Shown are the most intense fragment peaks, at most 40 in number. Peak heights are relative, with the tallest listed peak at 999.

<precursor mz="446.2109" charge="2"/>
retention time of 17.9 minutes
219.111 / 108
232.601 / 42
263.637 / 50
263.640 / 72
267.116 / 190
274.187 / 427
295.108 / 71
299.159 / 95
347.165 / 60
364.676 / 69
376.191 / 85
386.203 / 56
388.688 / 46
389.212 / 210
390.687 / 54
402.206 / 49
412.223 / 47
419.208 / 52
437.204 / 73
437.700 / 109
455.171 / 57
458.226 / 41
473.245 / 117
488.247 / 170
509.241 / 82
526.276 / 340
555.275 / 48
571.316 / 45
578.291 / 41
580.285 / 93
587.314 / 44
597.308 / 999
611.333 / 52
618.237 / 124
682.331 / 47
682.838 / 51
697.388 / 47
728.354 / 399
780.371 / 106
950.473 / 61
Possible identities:
1) YMAHDVR (confidence 99%)
Theoretical neutral mass: 890.4069 Da
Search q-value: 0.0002
Residues whose order the peaks leave open: V6-R7
Peak assignments:
- 597.31: y(5)
- 274.19: y(2)
- 728.35: y(6)
- 526.28: y(4)
- 389.21: y(3)
- 267.12: a(2)
- 618.24: b(5)
- 437.70: precursor-NH3^2
- 299.16: y(5)^2
- 580.29: y(5)-NH3
- 509.24: y(4)-NH3
- 437.20: precursor-H2O^2
- 263.64: y(4)^2
- 295.11: b(2)
- 364.68: y(6)^2
- 455.17: internal MAHD

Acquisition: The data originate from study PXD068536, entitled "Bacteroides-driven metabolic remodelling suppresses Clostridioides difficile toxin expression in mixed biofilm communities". Sample from Phocaeicola dorei CL02T00C15. The sample: strain: CL02T00C15; medium: SAB+ broth. The digesting enzyme was trypsin. Data were collected on timsTOF Pro.